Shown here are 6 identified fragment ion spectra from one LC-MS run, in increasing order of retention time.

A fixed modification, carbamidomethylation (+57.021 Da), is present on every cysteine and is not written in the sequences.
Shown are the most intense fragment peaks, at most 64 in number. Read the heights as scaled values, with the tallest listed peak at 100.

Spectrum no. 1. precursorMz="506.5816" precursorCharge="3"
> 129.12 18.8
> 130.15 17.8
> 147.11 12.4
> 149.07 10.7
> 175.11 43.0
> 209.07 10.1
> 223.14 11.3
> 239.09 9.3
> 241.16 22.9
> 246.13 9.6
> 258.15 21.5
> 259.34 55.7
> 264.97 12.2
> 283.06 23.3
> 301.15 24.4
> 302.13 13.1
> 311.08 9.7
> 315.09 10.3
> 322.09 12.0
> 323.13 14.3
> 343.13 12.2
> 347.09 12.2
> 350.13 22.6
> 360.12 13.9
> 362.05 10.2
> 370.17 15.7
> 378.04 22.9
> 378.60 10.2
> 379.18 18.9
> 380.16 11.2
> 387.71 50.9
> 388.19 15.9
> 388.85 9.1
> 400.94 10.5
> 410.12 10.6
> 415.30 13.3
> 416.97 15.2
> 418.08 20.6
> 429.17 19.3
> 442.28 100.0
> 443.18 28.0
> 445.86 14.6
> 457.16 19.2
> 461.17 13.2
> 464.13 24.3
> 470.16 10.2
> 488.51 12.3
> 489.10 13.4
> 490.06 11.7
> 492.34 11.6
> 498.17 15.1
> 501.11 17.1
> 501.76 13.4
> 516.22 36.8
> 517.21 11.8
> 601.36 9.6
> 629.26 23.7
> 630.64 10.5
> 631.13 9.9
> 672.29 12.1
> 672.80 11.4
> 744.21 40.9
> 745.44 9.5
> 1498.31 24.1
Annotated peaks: 387.71 = y6 2+ | 175.11 = y1 | 744.21 = b6 | 516.22 = b4 | 629.26 = b5 or y5-NH3 | 378.04 = y9 3+ | 241.16 = b2-NH3 | 258.15 = b2 | 429.17 = y3-NH3 | 370.17 = b3-NH3 | 498.17 = b4-H2O | 672.29 = b11 2+ | 492.34 = b8-H2O 2+ | 630.64 = y10 2+ | 601.36 = a5
Ranked matches:
1. TREELDQEARDR - 0.99

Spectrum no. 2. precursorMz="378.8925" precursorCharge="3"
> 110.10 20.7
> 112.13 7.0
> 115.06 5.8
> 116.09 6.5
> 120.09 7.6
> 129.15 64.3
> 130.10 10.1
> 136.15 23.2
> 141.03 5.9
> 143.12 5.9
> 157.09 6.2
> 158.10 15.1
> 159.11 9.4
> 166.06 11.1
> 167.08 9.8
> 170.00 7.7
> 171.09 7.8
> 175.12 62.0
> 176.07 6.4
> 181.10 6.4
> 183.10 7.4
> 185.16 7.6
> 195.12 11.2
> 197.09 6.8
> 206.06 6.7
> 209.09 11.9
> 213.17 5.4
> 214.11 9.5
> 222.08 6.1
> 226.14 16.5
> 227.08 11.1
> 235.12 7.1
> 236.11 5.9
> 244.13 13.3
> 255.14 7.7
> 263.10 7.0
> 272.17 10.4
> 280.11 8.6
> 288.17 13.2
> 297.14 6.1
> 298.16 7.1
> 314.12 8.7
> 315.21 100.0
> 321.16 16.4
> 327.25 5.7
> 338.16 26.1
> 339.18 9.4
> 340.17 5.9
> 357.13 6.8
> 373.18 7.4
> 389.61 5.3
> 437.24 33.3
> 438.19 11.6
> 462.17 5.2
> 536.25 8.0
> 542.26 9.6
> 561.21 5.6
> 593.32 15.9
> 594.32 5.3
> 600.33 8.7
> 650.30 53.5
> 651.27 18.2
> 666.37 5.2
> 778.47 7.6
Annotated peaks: 175.12 = y1 | 650.30 = y6 | 437.24 = y3 | 338.16 = y2 | 136.15 = Y immonium | 651.27 = y6 iso1 | 321.16 = y2-NH3 or b9 3+ | 593.32 = y5 | 158.10 = y1-NH3 | 438.19 = y3 iso1 | 542.26 = b5 | 214.11 = a2 | 536.25 = y4 | 778.47 = y7 | 357.13 = b3 | 157.09 = y1-H2O | 297.14 = y5 2+ | 594.32 = y5 iso1
Ranked matches:
1. KLDKGGVVYR - 0.95

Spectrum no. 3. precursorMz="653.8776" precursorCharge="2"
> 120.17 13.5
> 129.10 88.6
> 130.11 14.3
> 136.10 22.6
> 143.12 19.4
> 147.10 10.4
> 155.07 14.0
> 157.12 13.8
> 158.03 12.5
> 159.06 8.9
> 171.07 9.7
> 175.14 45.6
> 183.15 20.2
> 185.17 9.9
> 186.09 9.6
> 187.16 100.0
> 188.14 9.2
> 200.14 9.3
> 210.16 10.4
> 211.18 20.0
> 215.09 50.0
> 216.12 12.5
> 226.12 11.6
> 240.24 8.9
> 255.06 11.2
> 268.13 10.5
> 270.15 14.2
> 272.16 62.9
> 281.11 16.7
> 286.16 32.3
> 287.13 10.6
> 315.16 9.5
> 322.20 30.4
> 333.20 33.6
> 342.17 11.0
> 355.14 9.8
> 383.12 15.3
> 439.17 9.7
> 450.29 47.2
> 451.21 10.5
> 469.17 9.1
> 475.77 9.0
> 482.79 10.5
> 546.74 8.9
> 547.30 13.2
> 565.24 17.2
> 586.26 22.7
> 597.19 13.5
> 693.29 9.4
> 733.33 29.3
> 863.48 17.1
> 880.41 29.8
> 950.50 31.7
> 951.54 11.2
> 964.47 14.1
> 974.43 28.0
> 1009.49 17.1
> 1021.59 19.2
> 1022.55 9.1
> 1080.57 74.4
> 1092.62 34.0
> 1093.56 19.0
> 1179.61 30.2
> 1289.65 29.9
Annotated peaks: 187.16 = a2 | 129.10 = y1-H2O | 215.09 = b2 | 450.29 = y3 | 1092.62 = y10 | 286.16 = b3 | 950.50 = y8 | 1021.59 = y9 | 1093.56 = y10 iso1 | 565.24 = y4 | 863.48 = y7 | 120.17 = F immonium | 951.54 = y8 iso1 | 451.21 = y3 iso1 | 268.13 = b3-H2O | 147.10 = y1 | 693.29 = y5 | 1022.55 = y9 iso1 | 475.77 = y8 2+ | 546.74 = y10 2+
Ranked matches:
1. TLAASGIKDFRK - 0.99

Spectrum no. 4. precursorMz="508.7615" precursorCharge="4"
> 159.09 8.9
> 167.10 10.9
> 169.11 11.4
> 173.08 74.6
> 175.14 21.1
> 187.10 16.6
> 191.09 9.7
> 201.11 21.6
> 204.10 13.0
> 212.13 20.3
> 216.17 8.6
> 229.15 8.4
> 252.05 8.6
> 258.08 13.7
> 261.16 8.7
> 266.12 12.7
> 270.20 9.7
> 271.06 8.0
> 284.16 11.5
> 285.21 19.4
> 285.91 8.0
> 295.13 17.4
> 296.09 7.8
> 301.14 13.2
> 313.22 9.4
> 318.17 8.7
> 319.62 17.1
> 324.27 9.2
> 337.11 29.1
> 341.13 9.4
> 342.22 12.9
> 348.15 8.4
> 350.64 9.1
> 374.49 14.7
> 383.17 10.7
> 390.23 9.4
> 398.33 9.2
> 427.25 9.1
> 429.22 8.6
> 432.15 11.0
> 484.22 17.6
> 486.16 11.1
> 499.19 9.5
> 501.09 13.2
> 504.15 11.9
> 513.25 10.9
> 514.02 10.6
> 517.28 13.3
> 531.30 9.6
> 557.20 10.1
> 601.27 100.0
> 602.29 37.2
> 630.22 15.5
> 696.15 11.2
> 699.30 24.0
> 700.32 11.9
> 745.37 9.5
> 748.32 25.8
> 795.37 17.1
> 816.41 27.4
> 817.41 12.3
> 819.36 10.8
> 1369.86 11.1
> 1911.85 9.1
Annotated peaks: 601.27 = y5 | 602.29 = y5 iso1 | 337.11 = b3 | 748.32 = y6 | 175.14 = y1 | 285.21 = y2-H2O | 484.22 = b4 | 795.37 = b7-H2O | 517.28 = y14 3+ | 301.14 = y5 2+ | 504.15 = y4 | 169.11 = b3 2+ | 486.16 = y4-H2O | 819.36 = y7 | 557.20 = b10 2+ | 390.23 = y3
Ranked matches:
1. AQHFIDTLEGTAFPNSKR - 0.99

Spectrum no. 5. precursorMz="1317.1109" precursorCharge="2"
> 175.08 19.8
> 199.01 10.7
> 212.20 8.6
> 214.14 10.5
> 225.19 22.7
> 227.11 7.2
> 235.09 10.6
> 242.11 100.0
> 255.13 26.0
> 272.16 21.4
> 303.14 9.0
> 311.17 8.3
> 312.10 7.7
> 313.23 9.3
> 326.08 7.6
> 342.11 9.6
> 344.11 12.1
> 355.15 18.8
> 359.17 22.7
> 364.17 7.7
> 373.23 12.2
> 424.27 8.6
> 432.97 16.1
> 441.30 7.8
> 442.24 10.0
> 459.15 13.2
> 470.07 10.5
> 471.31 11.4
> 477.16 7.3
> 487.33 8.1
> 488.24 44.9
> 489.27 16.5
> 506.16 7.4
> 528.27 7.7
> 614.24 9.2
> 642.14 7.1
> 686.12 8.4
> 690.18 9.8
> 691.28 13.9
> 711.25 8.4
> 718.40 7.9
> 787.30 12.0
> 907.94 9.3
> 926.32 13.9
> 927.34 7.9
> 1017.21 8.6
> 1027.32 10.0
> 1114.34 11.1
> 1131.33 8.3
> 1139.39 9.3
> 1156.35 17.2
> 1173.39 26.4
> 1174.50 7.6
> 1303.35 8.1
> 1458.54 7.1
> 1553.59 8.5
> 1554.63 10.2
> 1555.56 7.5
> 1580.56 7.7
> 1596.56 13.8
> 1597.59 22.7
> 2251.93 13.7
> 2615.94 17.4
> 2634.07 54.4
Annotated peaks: 242.11 = b2 | 488.24 = y4 | 1173.39 = y10 | 255.13 = y2-NH3 | 225.19 = b2-NH3 | 359.17 = y3 | 272.16 = y2 | 175.08 = y1 | 355.15 = b3 | 489.27 = y4 iso1 | 926.32 = y8-NH3 | 214.14 = a2 | 442.24 = b4 | 690.18 = y6 | 342.11 = y3-NH3 | 424.27 = b4-H2O | 927.34 = y8-NH3 iso1 | 718.40 = b6 | 1174.50 = y10 iso1
Ranked matches:
1. LQISFECAAPEVDETPRSDESPR - 0.90

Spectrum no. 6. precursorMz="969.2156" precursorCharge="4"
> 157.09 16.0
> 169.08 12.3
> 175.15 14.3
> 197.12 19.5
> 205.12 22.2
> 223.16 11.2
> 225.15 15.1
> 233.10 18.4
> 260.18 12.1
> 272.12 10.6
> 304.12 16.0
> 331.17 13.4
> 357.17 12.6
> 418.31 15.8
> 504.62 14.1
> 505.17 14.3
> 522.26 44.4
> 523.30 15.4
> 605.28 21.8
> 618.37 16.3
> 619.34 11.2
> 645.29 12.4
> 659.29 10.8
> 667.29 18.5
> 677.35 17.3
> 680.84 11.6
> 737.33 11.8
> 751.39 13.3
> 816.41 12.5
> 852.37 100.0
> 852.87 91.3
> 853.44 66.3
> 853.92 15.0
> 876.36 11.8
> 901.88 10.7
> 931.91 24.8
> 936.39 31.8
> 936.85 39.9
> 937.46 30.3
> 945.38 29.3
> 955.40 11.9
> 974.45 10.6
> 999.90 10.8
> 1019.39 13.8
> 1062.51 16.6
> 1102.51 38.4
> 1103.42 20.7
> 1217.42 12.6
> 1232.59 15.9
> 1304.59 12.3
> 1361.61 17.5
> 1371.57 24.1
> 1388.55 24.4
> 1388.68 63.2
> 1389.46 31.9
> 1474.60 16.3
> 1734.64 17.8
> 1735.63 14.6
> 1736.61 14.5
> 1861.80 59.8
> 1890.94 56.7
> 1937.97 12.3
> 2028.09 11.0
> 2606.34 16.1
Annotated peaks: 852.37 = b15 2+ | 522.26 = y4 | 1102.51 = y9 | 936.39 = b17-H2O 2+ | 945.38 = b17 2+ | 1388.55 = y12 | 205.12 = y3 2+ | 1103.42 = y9 iso1 | 1734.64 = y15 | 157.09 = y1-H2O | 523.30 = y4 iso1 | 225.15 = b3 2+ | 1735.63 = y15 iso1 | 505.17 = y4-NH3 | 175.15 = y1 | 1019.39 = b8-NH3 | 751.39 = y6 or b13 2+ | 1217.42 = y10 | 816.41 = b6 | 955.40 = y8 | 659.29 = b11 2+ | 901.88 = b16 2+
Ranked matches:
1. YRENRPGYPAIAISDVSHISCVGNDFGFNDIFSR - 0.90

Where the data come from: Material from Escherichia coli was analysed. Conditions of this sample: material: cells. Protein cleavage by trypsin. Acquisition was done on Orbitrap Fusion Lumos. MS2 resolution: low (0.5 m/z tolerance).